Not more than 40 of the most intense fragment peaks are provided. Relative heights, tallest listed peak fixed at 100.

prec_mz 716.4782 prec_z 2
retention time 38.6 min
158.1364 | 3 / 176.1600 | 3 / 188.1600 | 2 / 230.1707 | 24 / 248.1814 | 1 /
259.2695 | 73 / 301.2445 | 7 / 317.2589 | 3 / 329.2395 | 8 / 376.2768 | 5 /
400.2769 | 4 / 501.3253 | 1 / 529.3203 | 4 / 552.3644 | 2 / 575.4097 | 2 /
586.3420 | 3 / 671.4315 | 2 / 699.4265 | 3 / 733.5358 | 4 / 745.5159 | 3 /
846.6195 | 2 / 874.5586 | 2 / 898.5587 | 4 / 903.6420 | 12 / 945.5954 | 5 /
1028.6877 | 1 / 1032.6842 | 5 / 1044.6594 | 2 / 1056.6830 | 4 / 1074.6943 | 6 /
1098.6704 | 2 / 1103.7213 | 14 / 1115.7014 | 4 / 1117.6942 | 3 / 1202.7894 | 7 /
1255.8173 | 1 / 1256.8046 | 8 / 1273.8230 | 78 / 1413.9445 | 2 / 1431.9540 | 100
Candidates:
* [+229.1629]-VAEGLK[+229.1629]K[+229.1629], confident, 99%
Mods: a TMT 6/10/11-plex tag on the N-terminus, a TMT 6/10/11-plex tag on K6 and a TMT 6/10/11-plex tag on K7 | Calculated mass: 1430.9429 Da | Precursor error: -0.8 ppm | Bond coverage: 6 of 6 | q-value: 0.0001 | Taxon: Bacillus subtilis
Fragment annotation:
158.1364 | 3 none / 176.1600 | 3 none / 188.1600 | 2 none / 230.1707 | 24 whole tag / 248.1814 | 1 none /
259.2695 | 73 none / 301.2445 | 7 a1 / 317.2589 | 3 none / 329.2395 | 8 b1 / 376.2768 | 5 y1 /
400.2769 | 4 b2 / 501.3253 | 1 a3 / 529.3203 | 4 b3 / 552.3644 | 2 y6²⁺ / 575.4097 | 2 none /
586.3420 | 3 b4 / 671.4315 | 2 a5 / 699.4265 | 3 b5 / 733.5358 | 4 y2 / 745.5159 | 3 none /
846.6195 | 2 y3 / 874.5586 | 2 none / 898.5587 | 4 none / 903.6420 | 12 y4 / 945.5954 | 5 none /
1028.6877 | 1 a6 / 1032.6842 | 5 y5 / 1044.6594 | 2 none / 1056.6830 | 4 b6 / 1074.6943 | 6 none /
1098.6704 | 2 none / 1103.7213 | 14 y6 / 1115.7014 | 4 none / 1117.6942 | 3 none / 1202.7894 | 7 none /
1255.8173 | 1 none / 1256.8046 | 8 none / 1273.8230 | 78 none / 1413.9445 | 2 none / 1431.9540 | 100 parent

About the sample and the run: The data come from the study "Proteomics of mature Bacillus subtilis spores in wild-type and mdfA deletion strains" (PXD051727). The biological source of the sample is Bacillus subtilis PY79. Experimental condition: strain: PY79; material: mature spores; extract: high pH reversed-phase peptide fraction; fraction: 6. The digestion used trypsin. The instrument was Orbitrap Fusion.